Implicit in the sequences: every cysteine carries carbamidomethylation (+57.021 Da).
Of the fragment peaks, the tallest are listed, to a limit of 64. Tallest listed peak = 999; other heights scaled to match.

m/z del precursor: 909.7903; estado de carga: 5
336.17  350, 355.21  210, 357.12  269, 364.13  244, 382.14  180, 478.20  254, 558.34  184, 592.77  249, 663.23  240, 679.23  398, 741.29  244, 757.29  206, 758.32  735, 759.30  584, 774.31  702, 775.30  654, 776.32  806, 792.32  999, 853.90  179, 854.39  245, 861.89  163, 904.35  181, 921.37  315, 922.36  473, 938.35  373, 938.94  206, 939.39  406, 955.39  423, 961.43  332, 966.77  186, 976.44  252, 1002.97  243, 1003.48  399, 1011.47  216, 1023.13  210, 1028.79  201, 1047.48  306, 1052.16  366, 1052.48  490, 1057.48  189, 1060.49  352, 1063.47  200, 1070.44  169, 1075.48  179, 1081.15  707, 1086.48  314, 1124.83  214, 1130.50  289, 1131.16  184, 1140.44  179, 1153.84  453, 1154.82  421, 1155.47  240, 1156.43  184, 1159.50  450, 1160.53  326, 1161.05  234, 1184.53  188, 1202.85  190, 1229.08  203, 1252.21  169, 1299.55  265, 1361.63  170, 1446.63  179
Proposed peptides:
1. EMNSSNLYMSM[+15.9949]SSWCYTHSLDGAGLFLFDHAAEEYEHAK [80%]
2. EMNSSNLYM[+15.9949]SMSSWCYTHSLDGAGLFLFDHAAEEYEHAK [10%]
3. EM[+15.9949]NSSNLYMSMSSWCYTHSLDGAGLFLFDHAAEEYEHAK [5%]
The fragments leave the site open.
Source protein: Bacterial non-heme ferritin (ftnA, P52093); Protein positions: 17-55; Protein's organism: Helicobacter pylori; Observed mass: 4543.915 Da
Fragment assignments under the best match:
355.21  y3
976.44  y8
1047.48  y9
1184.53  y10
592.77  y10^2
1299.55  y11
1446.63  y12
853.90  y14^2
938.94  y16^2
1002.97  y18^2
1060.49  y19^2
1229.08  y22^2
1023.13  y26^3
1081.15  y28^3
1202.85  y31^3
776.32  b7
939.39  b8
1070.44  b9
357.12  b3-18
758.32  b7-18
759.30  b7-17
921.37  b8-18
922.36  b8-17
1140.44  b10-17
364.13  int. YMS-18
382.14  int. YMS
854.39  y14^2 M+1
1003.48  y18^2 M+1

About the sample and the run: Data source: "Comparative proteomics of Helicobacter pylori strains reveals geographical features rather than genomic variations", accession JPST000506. The sample: organism: Helicobacter pylori. The digesting enzyme was trypsin.